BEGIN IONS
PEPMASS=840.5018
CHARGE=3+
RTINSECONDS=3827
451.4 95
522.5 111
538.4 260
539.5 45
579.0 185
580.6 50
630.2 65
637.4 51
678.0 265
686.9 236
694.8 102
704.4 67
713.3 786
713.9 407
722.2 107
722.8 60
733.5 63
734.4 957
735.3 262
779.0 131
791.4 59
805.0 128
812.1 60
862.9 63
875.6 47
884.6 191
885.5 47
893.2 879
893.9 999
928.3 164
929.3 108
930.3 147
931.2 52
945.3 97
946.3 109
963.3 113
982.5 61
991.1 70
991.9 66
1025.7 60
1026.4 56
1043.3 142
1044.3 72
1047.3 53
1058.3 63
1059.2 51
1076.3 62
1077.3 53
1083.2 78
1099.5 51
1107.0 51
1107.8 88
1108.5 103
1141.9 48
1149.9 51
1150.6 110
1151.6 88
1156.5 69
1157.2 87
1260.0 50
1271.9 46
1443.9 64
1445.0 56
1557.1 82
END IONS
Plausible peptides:
#1 (itraq8)-DLNGILLLDTALQTPVSK(itraq8) (99%)
Modifications: an iTRAQ 8-plex tag on the N-terminus and an iTRAQ 8-plex tag on K18
Molecular formula: C99[13C]14H195N27[15N]2O34
Monoisotopic mass: 2518.4832 Da
Cleavages seen: 9 of 17
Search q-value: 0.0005
Protein match: Dual E2 ubiquitin-conjugating enzyme/E3 ubiquitin-protein ligase BIRC6 (Birc6, A0A0G2JZ53)
Order not shown by the fragments: D1-L6, D9-T10, Q13-T14, S17-K18
Labelled peaks:
  538.4 y2
  539.5 y2 isotope
  630.2 b3-NH3
  637.4 y3
  678.0 b10-H2O++
  686.9 b10++
  713.3 b11-H2O++
  722.2 b11++
  734.4 y4
  735.3 y4 isotope
  779.0 b12++
  884.6 b14-H2O++
  893.9 b14++
  928.3 y15-NH3++ or y15-H2O++
  930.3 b6
  931.2 b6 isotope
  945.3 y6-H2O
  946.3 y6-NH3
  963.3 y6
  982.5 b16-H2O++
  1043.3 b7
  1044.3 b7 isotope
  1076.3 y7
  1077.3 y7 isotope
  1156.5 b8

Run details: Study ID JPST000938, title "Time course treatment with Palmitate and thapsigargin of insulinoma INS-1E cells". Sampled organism(s): Rattus rattus. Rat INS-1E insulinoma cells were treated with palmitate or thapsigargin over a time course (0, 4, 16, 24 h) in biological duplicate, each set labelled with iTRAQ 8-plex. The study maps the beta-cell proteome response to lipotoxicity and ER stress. The sample: material: INS-1E insulinoma cells; strain: INS-1E. Digestion enzyme: trypsin. MS instrument: LTQ Orbitrap Velos | fragmentation: CID. Fragments were measured at unit resolution, so match them within 0.5 m/z.